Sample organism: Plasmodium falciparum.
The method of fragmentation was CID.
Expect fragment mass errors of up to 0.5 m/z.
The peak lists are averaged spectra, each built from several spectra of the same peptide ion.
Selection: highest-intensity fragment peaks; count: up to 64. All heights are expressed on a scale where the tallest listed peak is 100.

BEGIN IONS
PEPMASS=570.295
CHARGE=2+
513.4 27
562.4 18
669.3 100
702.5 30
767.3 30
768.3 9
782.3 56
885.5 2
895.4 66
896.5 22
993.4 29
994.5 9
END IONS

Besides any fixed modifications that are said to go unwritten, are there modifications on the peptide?
Yes, it carries phosphorylation on S3.

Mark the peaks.
m/z 702.5: y(6)
m/z 767.3: b(6)
m/z 993.4: b(8) +II
m/z 885.5: y(8)-H3PO4
m/z 669.3: b(6)-H3PO4
m/z 782.3: b(7)-H3PO4
m/z 895.4: b(8)-H3PO4
m/z 768.3: b(6) isotope
m/z 896.5: b(8)-H3PO4 isotope
m/z 994.5: b(8) isotope

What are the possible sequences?
1) RNS[+79.9663]ITDIIK (very high)

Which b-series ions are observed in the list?
b6 and b8.

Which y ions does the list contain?
y6.

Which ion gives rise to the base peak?
The signal at m/z 669.3 is annotated b(6)-H3PO4: the first 6 residues (RNSITD), charge 1+ after loss of phosphoric acid.

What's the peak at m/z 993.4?
At m/z 993.4: b(8), corresponding to the first 8 residues (RNSITDII), charge 1+.